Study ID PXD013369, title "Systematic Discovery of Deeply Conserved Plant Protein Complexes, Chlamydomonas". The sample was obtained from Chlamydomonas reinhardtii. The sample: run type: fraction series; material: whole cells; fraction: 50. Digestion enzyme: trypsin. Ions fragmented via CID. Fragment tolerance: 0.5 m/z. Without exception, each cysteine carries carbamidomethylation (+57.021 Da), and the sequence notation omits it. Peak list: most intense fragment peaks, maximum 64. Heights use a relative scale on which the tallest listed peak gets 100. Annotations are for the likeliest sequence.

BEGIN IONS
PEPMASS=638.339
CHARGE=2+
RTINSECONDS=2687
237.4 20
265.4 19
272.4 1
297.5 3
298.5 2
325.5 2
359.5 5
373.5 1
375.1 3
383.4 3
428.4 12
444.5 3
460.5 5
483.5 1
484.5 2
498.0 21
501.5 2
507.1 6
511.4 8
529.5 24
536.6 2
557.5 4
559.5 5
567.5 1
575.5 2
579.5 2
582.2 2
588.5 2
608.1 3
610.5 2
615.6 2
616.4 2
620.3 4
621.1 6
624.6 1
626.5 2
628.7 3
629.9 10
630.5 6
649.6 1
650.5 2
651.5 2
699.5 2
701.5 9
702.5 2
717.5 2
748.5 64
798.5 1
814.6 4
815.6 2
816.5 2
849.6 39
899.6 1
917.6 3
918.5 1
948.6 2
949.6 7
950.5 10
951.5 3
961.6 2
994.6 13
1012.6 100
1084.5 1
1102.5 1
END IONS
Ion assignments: 359.5 y3 +SPR; 460.5 y4 +T; 559.5 y5 +V; 630.5 y6 +A; 701.5 y7 +A; 814.6 y8 +L; 961.6 y9 +F; 575.5 b6; 717.5 b8 +AA; 816.5 b9 +V; 917.6 b10 +T; 444.5 b5-H2O; 557.5 b6-H2O; 702.5 y7 isotope; 815.6 y8 isotope; 918.5 b10 isotope
Hits:
#1 EGGAFLAAVTSPR - highly likely, 90%
PTMs: none; Chemical formula: C56H90N16O18; Calculated mass: 1274.6619 Da; Explained intensity: 12%; Bonds covered: 7 of 12; Taxon: Chlamydomonas reinhardtii; Observed mass: 1274.663 Da; Stretches of unproven order: E1-A4, S11-R13